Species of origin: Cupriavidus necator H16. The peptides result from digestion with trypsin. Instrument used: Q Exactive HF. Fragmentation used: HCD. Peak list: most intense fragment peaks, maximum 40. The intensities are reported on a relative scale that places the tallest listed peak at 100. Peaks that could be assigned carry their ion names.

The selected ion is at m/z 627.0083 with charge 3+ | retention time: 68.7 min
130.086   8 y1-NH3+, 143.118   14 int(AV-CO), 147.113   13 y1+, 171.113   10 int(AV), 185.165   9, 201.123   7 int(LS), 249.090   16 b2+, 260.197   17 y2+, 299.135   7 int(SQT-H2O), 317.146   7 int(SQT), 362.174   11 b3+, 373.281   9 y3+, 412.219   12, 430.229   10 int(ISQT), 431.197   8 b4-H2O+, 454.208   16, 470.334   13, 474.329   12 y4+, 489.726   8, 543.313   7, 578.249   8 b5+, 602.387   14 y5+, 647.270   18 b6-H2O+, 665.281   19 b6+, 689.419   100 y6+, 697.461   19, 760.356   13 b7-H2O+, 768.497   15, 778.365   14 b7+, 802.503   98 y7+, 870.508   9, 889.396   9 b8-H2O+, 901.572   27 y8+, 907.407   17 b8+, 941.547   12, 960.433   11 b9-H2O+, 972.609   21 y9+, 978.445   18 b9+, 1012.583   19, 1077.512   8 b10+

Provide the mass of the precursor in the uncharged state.
Mass (neutral) 1878.003 Da, computed as (m/z − 1.00728) × 3.

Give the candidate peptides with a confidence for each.
TM[+15.9949]LSESLEAVISQTLLK
Assignment confidence: firm